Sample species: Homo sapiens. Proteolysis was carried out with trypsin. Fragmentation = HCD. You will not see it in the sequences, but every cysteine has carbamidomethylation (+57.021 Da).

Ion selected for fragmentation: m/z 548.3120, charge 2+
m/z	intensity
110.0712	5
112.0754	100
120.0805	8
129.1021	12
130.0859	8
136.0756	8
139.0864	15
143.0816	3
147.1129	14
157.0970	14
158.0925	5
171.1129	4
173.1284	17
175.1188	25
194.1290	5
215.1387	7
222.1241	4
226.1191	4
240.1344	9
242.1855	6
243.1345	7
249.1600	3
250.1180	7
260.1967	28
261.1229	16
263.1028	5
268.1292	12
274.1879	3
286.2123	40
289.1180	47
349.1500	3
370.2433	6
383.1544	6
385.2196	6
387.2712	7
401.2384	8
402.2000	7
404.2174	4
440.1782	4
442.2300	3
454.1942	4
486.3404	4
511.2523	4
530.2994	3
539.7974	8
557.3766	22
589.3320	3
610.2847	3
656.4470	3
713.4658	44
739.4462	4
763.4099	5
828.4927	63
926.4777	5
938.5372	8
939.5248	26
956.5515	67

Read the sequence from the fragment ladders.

The 2+ precursor ion, m/z 548.3120, has neutral mass 1094.609 Da.

y series | from C-terminus | start H2O + H+ (19.018):
y1 175.1188: +156.1010 = R
y2 274.1879: +99.0691 = V
y3 387.2712: +113.0833 = L/I
y4 486.3404: +99.0692 = V
y5 557.3766: +71.0362 = A
y6 656.4470: +99.0704 = V
y7 713.4658: +57.0188 = G
y8 828.4927: +115.0269 = D
y9 956.5515: +128.0588 = Q
Delta (MH+ - last y): 139.07 = P with the terminal +42.01

b-ion ladder, read starting at the N-terminus, from a single proton (1.007):
b(n) 268.1292: +267.1219 = an unread stretch
b(n) 383.1544: +115.0252 = D
b(n) 440.1782: +57.0238 = G
b(n) 610.2847: +170.1065 = a gap consistent with A + V, or G + L/I

Sequence matched: (ac)-PQDGVAVLVR (theoretical mass 1094.608 Da). The masses do not tell L from I, so that choice is not read from the ladders.

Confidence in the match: confident
Ion assignments: y1 175.1188 | y2 274.1879 | y3 387.2712 | y4 486.3404 | y5 557.3766 | y6 656.4470 | y7 713.4658 | y8 828.4927 | y9 956.5515 | b2 268.1292 | b3 383.1544 | b4 440.1782 | b6 610.2847 | y1-NH3 158.0925 | y3-NH3 370.2433 | y9-H2O 938.5372 | y9-NH3 939.5248 | b2-H2O 250.1180 | a1 112.0754 | a2 240.1344 | parent-NH3++ 539.7974 | GV-CO internal 129.1021 | GV internal 157.0970 | VA internal 171.1129